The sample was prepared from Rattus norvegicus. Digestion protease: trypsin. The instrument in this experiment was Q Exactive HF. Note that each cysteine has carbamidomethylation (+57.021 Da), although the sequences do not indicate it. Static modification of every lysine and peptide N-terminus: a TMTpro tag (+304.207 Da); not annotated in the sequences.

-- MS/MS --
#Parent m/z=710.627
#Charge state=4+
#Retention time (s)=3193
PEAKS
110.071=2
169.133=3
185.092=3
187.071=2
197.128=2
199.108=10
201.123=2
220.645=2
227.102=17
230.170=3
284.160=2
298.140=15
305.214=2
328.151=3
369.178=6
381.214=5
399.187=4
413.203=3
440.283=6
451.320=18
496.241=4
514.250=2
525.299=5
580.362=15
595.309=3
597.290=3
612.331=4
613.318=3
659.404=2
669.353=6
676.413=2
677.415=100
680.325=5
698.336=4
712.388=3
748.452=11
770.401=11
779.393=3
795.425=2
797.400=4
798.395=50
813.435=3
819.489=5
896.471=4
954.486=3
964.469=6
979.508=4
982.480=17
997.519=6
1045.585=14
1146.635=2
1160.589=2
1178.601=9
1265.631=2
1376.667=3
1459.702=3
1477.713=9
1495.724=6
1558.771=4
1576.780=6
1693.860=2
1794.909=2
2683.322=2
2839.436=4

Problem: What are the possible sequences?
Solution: YGSGEPSPVSETVVTPEAAPEK (99%)

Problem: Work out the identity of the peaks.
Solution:
451.320,y1
580.362,y2
677.415,y3
748.452,y4
819.489,y5
1045.585,y7
1146.635,y8
525.299,b2
612.331,b3
669.353,b4
798.395,b5
982.480,b7
1178.601,b9
1265.631,b10
1495.724,b12
1693.860,b14
1794.909,b15
659.404,y3-H2O
964.469,b7-H2O
1160.589,b9-H2O
1376.667,b11-H2O
1477.713,b12-H2O
1576.780,b13-H2O
440.283,a1
770.401,a5
954.486,a7
169.133,internal PV-CO
185.092,internal PS
187.071,internal GE
197.128,internal PV
199.108,internal TP
201.123,internal TV
227.102,internal EP
284.160,internal SPV
298.140,internal PEA
328.151,internal TPE
369.178,internal PEAA
381.214,internal PSPV
399.187,internal TPEA
413.203,internal PVSE
514.250,internal PVSET
597.290,internal PSPVSE
613.318,internal PVSETV
305.214,intact tag

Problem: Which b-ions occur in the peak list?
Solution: b2, b3, b4, b5, b7, b9, b10, b12, b14 and b15.

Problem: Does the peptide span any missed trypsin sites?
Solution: Missed sites: 0.

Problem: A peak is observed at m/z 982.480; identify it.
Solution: Peak at m/z 982.480, assigned b7: the first 7 residues (YGSGEPS), charge 1+.

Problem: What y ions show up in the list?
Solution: y1, y2, y3, y4, y5, y7 and y8.